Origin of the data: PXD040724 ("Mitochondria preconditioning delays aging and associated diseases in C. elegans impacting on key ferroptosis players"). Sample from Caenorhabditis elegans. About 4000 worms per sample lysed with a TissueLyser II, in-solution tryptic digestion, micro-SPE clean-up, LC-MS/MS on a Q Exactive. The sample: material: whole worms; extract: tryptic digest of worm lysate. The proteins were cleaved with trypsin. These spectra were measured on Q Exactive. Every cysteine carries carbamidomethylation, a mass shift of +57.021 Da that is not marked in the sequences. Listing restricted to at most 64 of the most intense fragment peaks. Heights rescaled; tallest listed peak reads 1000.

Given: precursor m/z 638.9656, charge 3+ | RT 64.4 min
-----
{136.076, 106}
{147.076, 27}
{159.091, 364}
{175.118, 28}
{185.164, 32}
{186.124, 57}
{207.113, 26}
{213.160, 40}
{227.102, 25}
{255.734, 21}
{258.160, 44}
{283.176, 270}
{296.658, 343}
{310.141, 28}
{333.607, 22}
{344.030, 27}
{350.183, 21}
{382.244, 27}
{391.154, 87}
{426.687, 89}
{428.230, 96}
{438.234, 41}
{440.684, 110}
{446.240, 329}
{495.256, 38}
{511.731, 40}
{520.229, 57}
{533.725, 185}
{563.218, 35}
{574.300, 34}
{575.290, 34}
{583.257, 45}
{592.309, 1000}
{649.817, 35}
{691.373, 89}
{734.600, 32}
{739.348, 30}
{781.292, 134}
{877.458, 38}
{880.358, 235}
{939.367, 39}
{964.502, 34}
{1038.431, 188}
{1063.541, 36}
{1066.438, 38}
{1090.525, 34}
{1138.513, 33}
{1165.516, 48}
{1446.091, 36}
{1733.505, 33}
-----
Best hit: SAPEQHCEVWVPGKYQ
Probability correct: 99%
Mods: only the fixed ones
Calculated mass: 1913.8730 Da
Precursor mass error: +1.0 ppm
Protein match: Peptidase_M13_N domain-containing protein (nep-17, O45569)
Location: 1574-1589
Observed mass: 1913.875 Da
Explained peaks: 136.076: Y immonium | 147.076: y1 | 159.091: W immonium | 186.124: int(GK) | 227.102: int(PE) | 283.176: int(PGK) | 296.658: y5^2 | 310.141: y2 | 382.244: int(VPGK) | 438.234: y3 | 446.240: int(PGKY) | 495.256: y4 | 592.309: y5 | 691.373: y6 | 781.292: int(PEQHCE) | 877.458: y7 | 939.367: b8 | 1038.431: b9